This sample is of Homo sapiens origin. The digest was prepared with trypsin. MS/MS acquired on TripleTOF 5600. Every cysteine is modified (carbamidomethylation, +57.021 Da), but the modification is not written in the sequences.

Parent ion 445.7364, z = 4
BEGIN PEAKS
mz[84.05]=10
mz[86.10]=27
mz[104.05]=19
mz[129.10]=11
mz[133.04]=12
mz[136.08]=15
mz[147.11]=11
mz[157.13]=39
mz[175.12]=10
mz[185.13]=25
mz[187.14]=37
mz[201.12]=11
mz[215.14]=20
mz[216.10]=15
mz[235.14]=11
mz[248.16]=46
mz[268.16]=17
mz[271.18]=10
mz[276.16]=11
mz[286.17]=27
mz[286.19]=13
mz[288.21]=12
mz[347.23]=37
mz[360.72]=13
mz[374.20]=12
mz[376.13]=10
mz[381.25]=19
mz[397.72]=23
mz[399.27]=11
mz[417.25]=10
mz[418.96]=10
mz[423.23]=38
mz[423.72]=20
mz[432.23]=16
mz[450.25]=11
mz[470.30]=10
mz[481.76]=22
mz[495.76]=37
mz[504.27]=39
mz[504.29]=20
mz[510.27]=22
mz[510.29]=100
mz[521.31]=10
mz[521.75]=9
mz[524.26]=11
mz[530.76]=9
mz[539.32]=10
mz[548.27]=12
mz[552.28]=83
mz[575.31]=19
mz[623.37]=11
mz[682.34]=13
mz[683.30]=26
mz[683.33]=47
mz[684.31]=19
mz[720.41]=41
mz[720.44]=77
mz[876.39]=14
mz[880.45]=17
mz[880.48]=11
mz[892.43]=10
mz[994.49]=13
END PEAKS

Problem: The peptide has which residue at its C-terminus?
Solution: Lysine, symbol K.

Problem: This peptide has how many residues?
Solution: A total of 16 residues.

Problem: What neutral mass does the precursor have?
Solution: 1778.916 Da, which is the difference m/z − 1.00728 multiplied by 4.

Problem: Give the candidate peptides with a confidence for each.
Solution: AITIASQTNCPLYVTK, high, 99%

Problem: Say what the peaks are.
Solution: 147.11 (y(1)); 248.16 (y(2)); 347.23 (y(3)); 510.29 (y(4)); 623.37 (y(5)); 720.44 (y(6)); 360.72 (y(6)++); 880.45 (y(7)); 994.49 (y(8)); 548.27 (y(9)++); 185.13 (b(2)); 286.17 (b(3)); 399.27 (b(4)); 470.30 (b(5)); 682.34 (y(12)-H2O++); 268.16 (b(3)-H2O); 381.25 (b(4)-H2O); 539.32 (b(6)-H2O); 157.13 (a(2)); 216.10 (internal SQ); 376.13 (internal TNC); 84.05 (immonium Q-NH3); 86.10 (immonium L/I); 133.04 (immonium C(cam)); 136.08 (immonium Y)

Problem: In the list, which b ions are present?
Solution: b2, b3, b4 and b5.

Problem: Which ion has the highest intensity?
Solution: Assignment for m/z 510.29: y(4), i.e. the last 4 residues (YVTK), charge 1+.

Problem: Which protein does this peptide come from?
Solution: Dihydropyrimidinase-related protein 3 (DPYSL3, Q14195), residues 239 to 254.